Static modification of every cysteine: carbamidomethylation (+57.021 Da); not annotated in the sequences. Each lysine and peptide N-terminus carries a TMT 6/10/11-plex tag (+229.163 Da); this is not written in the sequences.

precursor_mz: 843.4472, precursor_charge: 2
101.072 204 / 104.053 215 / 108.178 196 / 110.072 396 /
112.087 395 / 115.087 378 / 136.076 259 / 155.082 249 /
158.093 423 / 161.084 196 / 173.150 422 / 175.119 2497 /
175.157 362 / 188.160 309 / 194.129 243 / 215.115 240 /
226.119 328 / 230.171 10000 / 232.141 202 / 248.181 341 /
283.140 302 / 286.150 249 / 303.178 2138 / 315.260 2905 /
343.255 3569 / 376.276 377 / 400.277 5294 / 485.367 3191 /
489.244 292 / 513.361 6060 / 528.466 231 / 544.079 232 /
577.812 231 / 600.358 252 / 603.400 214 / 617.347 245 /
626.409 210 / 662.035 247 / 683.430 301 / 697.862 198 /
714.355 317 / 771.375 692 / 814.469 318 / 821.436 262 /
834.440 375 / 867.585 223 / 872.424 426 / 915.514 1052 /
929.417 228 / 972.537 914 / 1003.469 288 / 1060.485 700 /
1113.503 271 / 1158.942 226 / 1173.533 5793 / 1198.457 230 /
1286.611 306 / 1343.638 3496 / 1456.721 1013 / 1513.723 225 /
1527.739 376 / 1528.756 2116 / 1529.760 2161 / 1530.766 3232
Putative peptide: IGLP[Oxidation]GMTGPQGEAGR
Est. probability: 0.99
Modifications: oxidation on P4
Molecular formula: C68[13C]4H121N20[15N]O23S
Calculated monoisotopic mass: 1684.8769 Da
Error: +1.7 ppm
Backbone bonds with an ion: 12 of 14
Protein match: Collagen type I alpha 2 (COL1A2, G9M6I6)
Protein positions: 900-914
Specificity: one end was not made by the enzyme
Fragment ions: 230.171: tag ion, 513.361: b3, 1173.533: y12, 400.277: b2, 343.255: b1, 1343.638: y14, 485.367: a3, 315.260: a1, 175.119: y1, 303.178: y3, 915.514: b7, 972.537: b8, 1060.485: y11, 771.375: y8, 872.424: y9, 158.093: y1-NH3, 112.087: immonium R-NH3, 834.440: prec-H2O++, 226.119: int. PQ, 814.469: b6, 714.355: y7, 1286.611: y13, 283.140: int. GPQ, 683.430: b5, 489.244: y5, 1003.469: y10, 155.082: int. GP, 286.150: y3-NH3, 215.115: y2-NH3, 104.053: immonium M, 626.409: b4, 101.072: immonium Q, 232.141: y2

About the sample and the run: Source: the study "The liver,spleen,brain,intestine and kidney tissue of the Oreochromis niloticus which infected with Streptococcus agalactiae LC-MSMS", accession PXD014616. The origin of the sample is Oreochromis niloticus niloticus. The sample: fraction: 5. Digested with trypsin. Precursors were fragmented using HCD; instrument: Q Exactive.